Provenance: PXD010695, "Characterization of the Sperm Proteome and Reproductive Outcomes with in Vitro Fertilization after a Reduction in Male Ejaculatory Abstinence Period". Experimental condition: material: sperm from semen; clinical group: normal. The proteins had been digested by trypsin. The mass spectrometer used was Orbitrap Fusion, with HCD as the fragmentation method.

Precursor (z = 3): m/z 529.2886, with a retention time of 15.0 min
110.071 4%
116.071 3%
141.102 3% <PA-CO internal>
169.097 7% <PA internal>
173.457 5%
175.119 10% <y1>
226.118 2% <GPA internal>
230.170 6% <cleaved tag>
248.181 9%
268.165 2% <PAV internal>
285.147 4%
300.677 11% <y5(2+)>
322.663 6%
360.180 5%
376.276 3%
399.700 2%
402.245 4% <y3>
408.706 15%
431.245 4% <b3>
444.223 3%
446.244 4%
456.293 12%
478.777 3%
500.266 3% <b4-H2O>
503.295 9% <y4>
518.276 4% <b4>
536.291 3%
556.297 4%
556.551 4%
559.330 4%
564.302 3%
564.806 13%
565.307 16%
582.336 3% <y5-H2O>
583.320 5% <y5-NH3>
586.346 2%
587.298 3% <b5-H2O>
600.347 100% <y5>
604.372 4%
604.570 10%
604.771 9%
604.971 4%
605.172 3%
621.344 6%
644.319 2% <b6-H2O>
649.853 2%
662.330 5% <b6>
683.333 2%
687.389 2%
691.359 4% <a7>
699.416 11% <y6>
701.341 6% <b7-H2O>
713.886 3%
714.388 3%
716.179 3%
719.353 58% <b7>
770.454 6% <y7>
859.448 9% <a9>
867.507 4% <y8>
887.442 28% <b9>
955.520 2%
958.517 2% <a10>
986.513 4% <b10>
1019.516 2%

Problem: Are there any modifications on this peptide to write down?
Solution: Yes, modified as follows: a TMT 6/10/11-plex tag on the N-terminus.

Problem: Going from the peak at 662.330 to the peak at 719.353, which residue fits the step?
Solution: Here the gap is 57.023, a match for glycine (G) with its residue mass of 57.021.

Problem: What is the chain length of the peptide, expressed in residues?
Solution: Residues: 15.

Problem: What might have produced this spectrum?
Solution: [TMT6plex]-SGGSSGGPAVPTVQR
Certainty: 99%
Competing matches: none close

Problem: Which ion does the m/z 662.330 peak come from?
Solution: That's b6 at m/z 662.330, in other words the first 6 residues (SGGSSG), charge 1+.

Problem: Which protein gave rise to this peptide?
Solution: Staphylococcal nuclease domain-containing protein 1 (SND1, Q7KZF4), residues 7 to 21.